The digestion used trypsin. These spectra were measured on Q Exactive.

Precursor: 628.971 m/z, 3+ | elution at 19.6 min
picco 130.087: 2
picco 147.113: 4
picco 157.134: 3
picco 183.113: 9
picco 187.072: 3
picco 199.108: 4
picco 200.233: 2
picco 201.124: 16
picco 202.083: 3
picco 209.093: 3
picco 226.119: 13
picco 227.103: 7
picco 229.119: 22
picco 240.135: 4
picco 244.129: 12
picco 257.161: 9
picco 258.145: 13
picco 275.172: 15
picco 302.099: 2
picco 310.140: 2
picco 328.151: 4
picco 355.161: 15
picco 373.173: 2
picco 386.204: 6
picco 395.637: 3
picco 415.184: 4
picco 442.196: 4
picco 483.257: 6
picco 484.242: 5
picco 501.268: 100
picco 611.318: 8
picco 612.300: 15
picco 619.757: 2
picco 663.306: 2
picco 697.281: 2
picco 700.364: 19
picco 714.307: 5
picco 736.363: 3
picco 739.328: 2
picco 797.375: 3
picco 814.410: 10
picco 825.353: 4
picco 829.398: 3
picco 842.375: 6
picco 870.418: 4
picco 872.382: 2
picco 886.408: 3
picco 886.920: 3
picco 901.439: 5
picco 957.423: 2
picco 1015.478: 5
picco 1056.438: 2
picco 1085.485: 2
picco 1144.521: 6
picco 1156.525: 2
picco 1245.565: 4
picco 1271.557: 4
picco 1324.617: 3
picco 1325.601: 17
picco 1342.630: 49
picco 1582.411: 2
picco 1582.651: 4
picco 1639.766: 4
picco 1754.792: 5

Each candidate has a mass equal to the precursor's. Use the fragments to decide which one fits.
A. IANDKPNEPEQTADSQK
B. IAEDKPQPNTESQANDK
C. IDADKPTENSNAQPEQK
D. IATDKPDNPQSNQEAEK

The answer is C. b and y ions with a match: 4 for A, 3 for B, 14 for C and 3 for D.

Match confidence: 99%
Peak labels: [(501.27, "y(4)"), (1342.63, "y(12)"), (229.12, "b(2)"), (700.36, "y(6)"), (1325.60, "y(12)-NH3"), (201.12, "a(2)"), (612.30, "y(5)-NH3"), (355.16, "internal QPE"), (275.17, "y(2)"), (226.12, "internal QP"), (258.15, "y(2)-NH3"), (244.13, "internal DK"), (814.41, "y(7)"), (257.16, "y(2)-H2O"), (611.32, "y(5)-H2O"), (227.10, "internal PE"), (386.20, "y(3)-H2O"), (483.26, "y(4)-H2O"), (1144.52, "y(10)"), (901.44, "y(8)"), (484.24, "y(4)-NH3"), (1015.48, "y(9)"), (1754.79, "y(16)-NH3"), (199.11, "internal PT"), (328.15, "internal PTE"), (870.42, "b(8)"), (1245.57, "y(11)"), (442.20, "internal PTEN"), (415.18, "b(4)"), (147.11, "y(1)"), (1639.77, "y(15)-NH3"), (1324.62, "y(12)-H2O"), (187.07, "internal DA"), (209.09, "internal PE-H2O"), (886.41, "y(16)²⁺"), (797.38, "y(7)-NH3"), (202.08, "internal NS"), (310.14, "internal PTE-H2O"), (663.31, "y(12)-NH3²⁺"), (302.10, "internal DAD"), (130.09, "y(1)-NH3")]